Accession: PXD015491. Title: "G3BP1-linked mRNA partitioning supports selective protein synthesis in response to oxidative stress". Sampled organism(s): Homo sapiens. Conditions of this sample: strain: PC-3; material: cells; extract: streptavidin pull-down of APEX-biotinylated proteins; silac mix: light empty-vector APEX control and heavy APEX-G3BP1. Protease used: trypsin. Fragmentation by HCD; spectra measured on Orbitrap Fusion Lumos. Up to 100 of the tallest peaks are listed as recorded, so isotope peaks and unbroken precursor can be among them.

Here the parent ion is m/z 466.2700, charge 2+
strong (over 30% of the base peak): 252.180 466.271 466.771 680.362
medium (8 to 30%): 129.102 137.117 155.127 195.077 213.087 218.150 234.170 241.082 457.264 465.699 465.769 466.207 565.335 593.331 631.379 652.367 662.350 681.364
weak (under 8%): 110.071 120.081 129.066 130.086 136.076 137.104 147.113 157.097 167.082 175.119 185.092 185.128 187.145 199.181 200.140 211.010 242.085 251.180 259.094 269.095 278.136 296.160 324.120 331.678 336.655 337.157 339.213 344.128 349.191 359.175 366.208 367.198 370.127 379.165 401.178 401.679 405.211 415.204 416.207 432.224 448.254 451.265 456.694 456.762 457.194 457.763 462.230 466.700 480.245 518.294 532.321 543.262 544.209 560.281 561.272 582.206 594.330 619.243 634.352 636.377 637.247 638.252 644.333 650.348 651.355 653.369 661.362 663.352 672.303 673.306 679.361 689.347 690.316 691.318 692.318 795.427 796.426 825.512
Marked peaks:
155.127	y(1) +K[Label:13C(6)15N(2)]
252.180	y(2) +P
339.213	y(3) +S
636.377	y(6) +PSL
296.160	b(2) +R[Label:13C(6)15N(4)]E
480.245	b(4) +PS
593.331	b(5) +L
680.362	b(6) +S
137.117	y(1)-H2O
234.170	y(2)-H2O
462.230	b(4)-H2O
662.350	b(6)-H2O
331.678	b(6)-H2O^2
565.335	a(5)
652.367	a(6)
457.264	prec-H2O^2
466.271	prec^2
457.763	prec-H2O^2 M+1
466.771	prec^2 M+1
594.330	b(5) M+1
653.369	a(6) M+1
663.352	b(6)-H2O M+1
681.364	b(6) M+1
First choice: R[Label:13C(6)15N(4)]EPSLSPK[Label:13C(6)15N(2)] (confident)
Chemical formula: C27[13C]12H68N6[15N]6O13
Intensity explained: 57%
Bonds covered: 5 of 7
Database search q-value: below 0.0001
Precursor neutral mass: 930.525 Da